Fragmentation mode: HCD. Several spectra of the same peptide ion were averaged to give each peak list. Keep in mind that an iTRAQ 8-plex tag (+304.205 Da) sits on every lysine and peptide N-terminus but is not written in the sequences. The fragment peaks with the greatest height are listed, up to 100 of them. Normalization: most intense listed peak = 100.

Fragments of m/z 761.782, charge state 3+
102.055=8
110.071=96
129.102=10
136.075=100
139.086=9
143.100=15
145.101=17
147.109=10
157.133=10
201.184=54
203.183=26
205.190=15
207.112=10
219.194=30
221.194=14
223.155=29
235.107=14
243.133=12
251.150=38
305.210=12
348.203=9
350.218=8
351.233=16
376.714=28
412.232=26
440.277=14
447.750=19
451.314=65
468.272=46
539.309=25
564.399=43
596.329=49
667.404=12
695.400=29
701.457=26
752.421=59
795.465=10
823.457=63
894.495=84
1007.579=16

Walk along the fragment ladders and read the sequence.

The precursor at m/z 761.782 with charge 3+ has a neutral mass of 2282.324 Da.

Take water plus a proton (19.018) as the start and read the y series from the C-terminus:
y1 451.314: +432.296 = K(+304.21)
y2 564.399: +113.085 = L/I
y3 701.457: +137.058 = H
Gap from the last y ion to MH+: 1581.87 = a stretch of undetermined residues

b ions read from the N-terminal end; the starting point is a proton (1.007):
b1 468.272: +467.265 = Y with the terminal +304.21
b2 539.309: +71.037 = A
b3 596.329: +57.020 = G
b4 695.400: +99.071 = V
b5 752.421: +57.021 = G
b6 823.457: +71.036 = A
b7 894.495: +71.038 = A
b8 1007.579: +113.084 = L/I

Joining the ladders at b 1007.579 and y 701.457: 575.30 = a stretch of undetermined residues

Sequence with mass gaps: YAGVGAAL<575.30>HLK. L stands for leucine or isoleucine, which have the same mass.

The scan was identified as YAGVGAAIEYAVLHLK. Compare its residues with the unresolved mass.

575.30: EYAVL, 575.296 by calculation
Peptide mass: 2282.325 Da (calculated).

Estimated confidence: very strong
Matched peaks:
102.055 → imm. E
110.071 → imm. H
136.075 → imm. Y
207.112 → int. YA-28
223.155 → int. LH-28
235.107 → int. YA
243.133 → int. IE
251.150 → int. LH
305.210 → cleaved tag
350.218 → int. VLH
351.233 → y3(2+)
440.277 → a1
451.314 → y1
468.272 → b1
539.309 → b2
564.399 → y2
596.329 → b3
667.404 → a4
695.400 → b4
701.457 → y3
752.421 → b5
795.465 → a6
823.457 → b6
894.495 → b7
1007.579 → b8